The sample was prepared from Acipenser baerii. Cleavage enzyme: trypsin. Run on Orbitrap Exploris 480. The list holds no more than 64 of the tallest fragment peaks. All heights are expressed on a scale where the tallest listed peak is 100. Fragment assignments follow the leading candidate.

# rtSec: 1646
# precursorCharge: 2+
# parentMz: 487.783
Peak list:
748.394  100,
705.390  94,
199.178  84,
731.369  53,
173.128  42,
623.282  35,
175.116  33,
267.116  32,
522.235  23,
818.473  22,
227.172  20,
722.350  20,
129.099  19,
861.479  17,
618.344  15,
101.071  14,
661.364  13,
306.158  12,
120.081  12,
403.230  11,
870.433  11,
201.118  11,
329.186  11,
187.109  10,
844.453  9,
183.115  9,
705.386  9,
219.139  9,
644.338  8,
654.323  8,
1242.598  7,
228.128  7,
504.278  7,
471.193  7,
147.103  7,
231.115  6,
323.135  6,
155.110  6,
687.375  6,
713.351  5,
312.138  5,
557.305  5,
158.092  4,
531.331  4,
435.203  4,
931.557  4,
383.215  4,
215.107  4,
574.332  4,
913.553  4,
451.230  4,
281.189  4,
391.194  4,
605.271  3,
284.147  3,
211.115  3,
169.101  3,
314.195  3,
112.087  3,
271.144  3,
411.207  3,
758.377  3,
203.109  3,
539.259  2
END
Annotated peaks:
imm R-NH3 112.09
y1-NH3 158.09
y1 175.12
a2 199.18
y3 403.23
y4-NH3 557.31
y4 574.33
y5-NH3 644.34
y5 661.36
y6-NH3 731.37
y6 748.39
y7-NH3 844.45
y7 861.48
Proposed sequence: LLSSK[Carbamyl]LDR (90%)
Modified residues: carbamylation on K5
Molecular formula: C41H75N13O14
Matched intensity: 38%
Cleavages seen: 6 of 7
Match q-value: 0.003
Protein match: Vitellogenin-like (AOXY_G13922, A0AAD8G1Q3)
Protein positions: 615-622
Neutral mass: 973.551 Da
Stretches of unproven order: L6-D7